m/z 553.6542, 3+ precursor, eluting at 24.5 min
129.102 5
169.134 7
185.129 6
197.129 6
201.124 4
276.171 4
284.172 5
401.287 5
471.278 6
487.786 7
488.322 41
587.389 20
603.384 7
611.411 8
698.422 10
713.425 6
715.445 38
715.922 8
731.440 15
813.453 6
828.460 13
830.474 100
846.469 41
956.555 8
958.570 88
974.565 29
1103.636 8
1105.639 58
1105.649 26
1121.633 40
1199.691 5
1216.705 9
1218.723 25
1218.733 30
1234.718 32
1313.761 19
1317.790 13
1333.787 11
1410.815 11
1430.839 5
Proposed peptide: none found
Observed mass: 1657.941 Da

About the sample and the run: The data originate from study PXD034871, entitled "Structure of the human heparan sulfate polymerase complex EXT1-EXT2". The sample was sourced from Homo sapiens. Sample conditions: strain: FreeStyle 293-F; material: purified recombinant protein complex (EXT1-EXT2); genotype: co-expression of N-terminally truncated EXT1 and EXT2 (His-tagged, secreted); extract: in-gel trypsin digest. Digestion protease: trypsin. Measurements were performed with Q Exactive as the instrument.